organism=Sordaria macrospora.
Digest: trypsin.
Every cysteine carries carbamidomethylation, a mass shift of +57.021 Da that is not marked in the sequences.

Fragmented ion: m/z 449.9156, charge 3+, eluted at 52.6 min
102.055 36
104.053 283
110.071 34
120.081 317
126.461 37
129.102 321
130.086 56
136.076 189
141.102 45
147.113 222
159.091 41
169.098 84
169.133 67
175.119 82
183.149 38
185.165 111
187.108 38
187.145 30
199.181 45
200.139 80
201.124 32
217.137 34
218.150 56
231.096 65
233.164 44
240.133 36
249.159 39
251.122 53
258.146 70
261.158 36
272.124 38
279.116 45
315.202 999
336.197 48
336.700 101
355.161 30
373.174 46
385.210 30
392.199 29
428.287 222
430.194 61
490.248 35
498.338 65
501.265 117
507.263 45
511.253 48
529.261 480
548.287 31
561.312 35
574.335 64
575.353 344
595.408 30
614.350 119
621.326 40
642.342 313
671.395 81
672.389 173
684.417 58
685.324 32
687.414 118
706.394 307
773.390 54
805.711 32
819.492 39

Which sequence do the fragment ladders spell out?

With a charge of 3+, the precursor at m/z 449.9156 amounts to 1346.725 Da as a neutral molecule.

Stepping through the y ions from the C-terminus, beginning from water plus a proton (19.018):
y1 147.113: +128.095 = K
y2 218.150: +71.037 = A
y3 315.202: +97.052 = P
y4 428.287: +113.085 = L/I
y5 575.353: +147.066 = F
y6 706.394: +131.041 = M
The last y ion falls 641.34 short of MH+, which corresponds to an unassigned stretch

b fragments, read from the N-terminus, starting with one proton (1.007):
b2 258.146: +257.139 = a gap consistent with E + K, or R + T
b3 373.174: +115.028 = D
b4 430.194: +57.020 = G
b5 529.261: +99.067 = V
b6 642.342: +113.081 = L/I
b7 773.390: +131.048 = M

These singly charged ions give only part of the sequence: [gap 257.139]DGVLMFLPAK. L = Leu or Ile.

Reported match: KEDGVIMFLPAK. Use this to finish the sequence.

Gap 257.139 -> KE (257.138)
Whole peptide: calculated 1346.727 Da, measured 1346.725.

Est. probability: 99%
Fragment matches: y_3 = 315.202, b_5 = 529.261, y_5 = 575.353, y_1-H2O = 129.102, imm F = 120.081, b_6 = 642.342, y_6 = 706.394, imm M = 104.053, y_1 = 147.113, y_4 = 428.287, a_6 = 614.350, a_5 = 501.265, internal-PA = 169.098, y_2-H2O = 200.139, b_2 = 258.146, b_4 = 430.194, y_2 = 218.150, y_1-NH3 = 130.086, b_7 = 773.390, internal-MF-CO = 251.122, b_5-H2O = 511.253, b_3 = 373.174, internal-MF = 279.116, internal-PA-CO = 141.102, internal-FL-CO = 233.164, internal-DGV = 272.124, internal-FL = 261.158, imm E = 102.055, b_2-H2O = 240.133, y_2-NH3 = 201.124, internal-DGVI = 385.210, b_3-H2O = 355.161, internal-IMF = 392.199